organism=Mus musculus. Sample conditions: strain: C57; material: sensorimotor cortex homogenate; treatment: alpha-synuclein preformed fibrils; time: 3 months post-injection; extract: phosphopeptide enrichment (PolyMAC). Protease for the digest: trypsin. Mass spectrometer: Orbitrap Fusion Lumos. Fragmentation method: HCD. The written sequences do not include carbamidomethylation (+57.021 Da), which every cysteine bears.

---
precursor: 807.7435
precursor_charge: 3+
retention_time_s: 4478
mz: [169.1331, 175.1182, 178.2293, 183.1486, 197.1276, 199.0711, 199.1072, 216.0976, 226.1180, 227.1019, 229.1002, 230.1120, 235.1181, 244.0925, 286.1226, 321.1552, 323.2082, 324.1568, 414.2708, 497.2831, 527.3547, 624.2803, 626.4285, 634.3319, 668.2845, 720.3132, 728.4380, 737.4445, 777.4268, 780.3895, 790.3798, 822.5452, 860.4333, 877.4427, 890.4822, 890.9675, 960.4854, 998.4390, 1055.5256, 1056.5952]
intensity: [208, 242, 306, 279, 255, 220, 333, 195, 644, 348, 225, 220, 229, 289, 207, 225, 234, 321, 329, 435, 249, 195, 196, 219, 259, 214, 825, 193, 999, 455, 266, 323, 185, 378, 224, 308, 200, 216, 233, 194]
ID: DQGPMLPEPPKNQS(ph)PVVLGPIK, highly likely, 90%
Calculated monoisotopic mass: 2420.2175 Da | Error: -3.6 ppm | Share of listed intensity explained: 38% | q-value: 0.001 | Protein: Microtubule-associated protein 6 (Map6, Q7TSJ2) | Location: 819-840 | Measured neutral mass: 2420.209 Da
Fragment annotation: 414.2708 (y4); 527.3547 (y5); 626.4285 (y6); 822.5452 (y8); 777.4268 (y14²⁺); 890.4822 (y16²⁺); 244.0925 (b2); 728.4380 (y14-H3PO4²⁺); 624.2803 (b6-H2O); 216.0976 (a2); 286.1226 (GPM internal); 323.2082 (PPK internal); 324.1568 (PEP internal)